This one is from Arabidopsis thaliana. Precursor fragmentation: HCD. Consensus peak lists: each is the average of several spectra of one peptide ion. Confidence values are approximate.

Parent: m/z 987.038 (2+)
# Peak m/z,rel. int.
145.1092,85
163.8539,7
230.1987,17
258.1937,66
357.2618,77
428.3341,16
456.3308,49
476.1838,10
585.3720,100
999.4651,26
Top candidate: (+144.10)-IVVELIVPVAC(+57.02)EQGM(+15.99)R, 0.90
Elemental formula: C83[13C]3H149N22[15N]O25S2
Calculated mass: 1972.0607 Da
Share of listed intensity explained: 96%
Bond coverage: 4 of 15
Protein's organism: Arabidopsis thaliana
Order not fixed by the main ion series: L5-R16
Marked peaks: 145.1092 -> whole tag, 230.1987 -> a1, 258.1937 -> b1, 357.2618 -> b2, 428.3341 -> a3, 456.3308 -> b3, 585.3720 -> b4, 999.4651 -> y9-CH4SO